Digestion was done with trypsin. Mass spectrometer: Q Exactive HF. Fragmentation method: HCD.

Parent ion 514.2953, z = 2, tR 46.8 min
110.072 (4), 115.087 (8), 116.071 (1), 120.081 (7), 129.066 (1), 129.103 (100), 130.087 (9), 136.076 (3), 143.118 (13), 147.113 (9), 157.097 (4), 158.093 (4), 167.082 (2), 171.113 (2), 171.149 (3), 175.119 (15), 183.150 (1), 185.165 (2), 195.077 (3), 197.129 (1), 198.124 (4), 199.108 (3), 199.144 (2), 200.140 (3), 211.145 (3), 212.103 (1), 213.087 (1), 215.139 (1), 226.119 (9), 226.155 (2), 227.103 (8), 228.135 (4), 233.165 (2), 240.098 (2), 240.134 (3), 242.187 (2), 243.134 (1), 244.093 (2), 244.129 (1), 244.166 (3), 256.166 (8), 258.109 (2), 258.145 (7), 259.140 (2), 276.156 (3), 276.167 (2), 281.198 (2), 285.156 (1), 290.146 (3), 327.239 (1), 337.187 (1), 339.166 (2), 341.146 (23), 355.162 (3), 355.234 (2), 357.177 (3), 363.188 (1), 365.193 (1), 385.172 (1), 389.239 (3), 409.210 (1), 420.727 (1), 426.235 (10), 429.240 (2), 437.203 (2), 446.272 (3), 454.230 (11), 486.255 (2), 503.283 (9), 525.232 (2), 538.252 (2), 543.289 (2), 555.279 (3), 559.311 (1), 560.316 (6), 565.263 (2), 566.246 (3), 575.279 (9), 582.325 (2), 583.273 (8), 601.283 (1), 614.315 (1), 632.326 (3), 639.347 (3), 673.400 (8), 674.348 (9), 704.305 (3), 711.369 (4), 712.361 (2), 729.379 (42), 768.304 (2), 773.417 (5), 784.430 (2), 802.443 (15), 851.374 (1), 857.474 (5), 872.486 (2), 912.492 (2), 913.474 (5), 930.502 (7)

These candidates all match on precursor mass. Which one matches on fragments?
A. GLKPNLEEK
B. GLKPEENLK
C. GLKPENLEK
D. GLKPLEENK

Answer: C
How many b and y ions match? 8 for A, 8 for B, 11 for C and 7 for D.

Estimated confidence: 99%
Fragment ions:
129.10	y1-H2O
130.09	y1-NH3
143.12	a2
147.11	y1
171.11	b2
258.15	y2-H2O
276.16	y2
281.20	b3-H2O
339.17	ENL-H2O internal
341.15	PEN internal
357.18	ENL internal
365.19	y6^2+
389.24	y3
420.73	y7-NH3^2+
429.24	y7^2+
454.23	PENL internal
486.26	y4-NH3
503.28	y4
583.27	PENLE internal
614.32	y5-H2O
632.33	y5
639.35	b6
711.37	y6-H2O
729.38	y6
857.47	y7